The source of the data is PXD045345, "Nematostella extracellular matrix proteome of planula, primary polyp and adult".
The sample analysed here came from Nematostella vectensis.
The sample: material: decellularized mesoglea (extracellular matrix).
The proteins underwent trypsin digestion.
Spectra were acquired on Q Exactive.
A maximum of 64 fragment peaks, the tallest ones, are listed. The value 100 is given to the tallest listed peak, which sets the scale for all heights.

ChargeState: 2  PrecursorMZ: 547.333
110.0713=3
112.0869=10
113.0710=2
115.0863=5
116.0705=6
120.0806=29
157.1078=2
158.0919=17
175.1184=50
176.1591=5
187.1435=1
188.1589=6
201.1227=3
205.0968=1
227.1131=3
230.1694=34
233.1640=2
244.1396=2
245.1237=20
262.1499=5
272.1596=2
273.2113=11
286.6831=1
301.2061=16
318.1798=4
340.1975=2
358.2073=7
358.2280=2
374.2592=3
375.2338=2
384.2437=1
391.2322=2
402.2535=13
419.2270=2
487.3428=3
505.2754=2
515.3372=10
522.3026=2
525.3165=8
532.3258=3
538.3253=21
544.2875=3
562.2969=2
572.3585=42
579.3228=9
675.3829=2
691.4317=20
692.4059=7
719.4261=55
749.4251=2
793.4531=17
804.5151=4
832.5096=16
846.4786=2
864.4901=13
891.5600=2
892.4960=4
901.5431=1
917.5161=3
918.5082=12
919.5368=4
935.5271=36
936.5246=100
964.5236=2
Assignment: (tmt)-ATLGFLSR (prob. 99%)
Calculated monoisotopic mass: 1092.6494 Da | Share of listed intensity explained: 66% | Precursor neutral mass: 1092.651 Da
Annotated peaks:
110.0713=3 (unassigned)
112.0869=10 (imm(R-17))
113.0710=2 (unassigned)
115.0863=5 (unassigned)
116.0705=6 (unassigned)
120.0806=29 (imm(F))
157.1078=2 (y1-18)
158.0919=17 (y1-17)
175.1184=50 (y1)
176.1591=5 (unassigned)
187.1435=1 (unassigned)
188.1589=6 (unassigned)
201.1227=3 (LS internal)
205.0968=1 (GF internal)
227.1131=3 (unassigned)
230.1694=34 (cleaved tag)
233.1640=2 (unassigned)
244.1396=2 (y2-18)
245.1237=20 (y2-17)
262.1499=5 (y2)
272.1596=2 (TLG internal)
273.2113=11 (a1)
286.6831=1 (unassigned)
301.2061=16 (b1)
318.1798=4 (LGF internal)
340.1975=2 (unassigned)
358.2073=7 (y3-17)
358.2280=2 (unassigned)
374.2592=3 (a2)
375.2338=2 (y3)
384.2437=1 (b2-18)
391.2322=2 (unassigned)
402.2535=13 (b2)
419.2270=2 (TLGF internal)
487.3428=3 (a3)
505.2754=2 (y4-17)
515.3372=10 (b3)
522.3026=2 (y4)
525.3165=8 (unassigned)
532.3258=3 (unassigned)
538.3253=21 (prec-18(2+))
544.2875=3 (unassigned)
562.2969=2 (y5-17)
572.3585=42 (b4)
579.3228=9 (y5)
675.3829=2 (y6-17)
691.4317=20 (a5)
692.4059=7 (y6)
719.4261=55 (b5)
749.4251=2 (unassigned)
793.4531=17 (y7)
804.5151=4 (a6)
832.5096=16 (b6)
846.4786=2 (unassigned)
864.4901=13 (unassigned)
891.5600=2 (unassigned)
892.4960=4 (unassigned)
901.5431=1 (unassigned)
917.5161=3 (unassigned)
918.5082=12 (unassigned)
919.5368=4 (b7)
935.5271=36 (unassigned)
936.5246=100 (unassigned)
964.5236=2 (unassigned)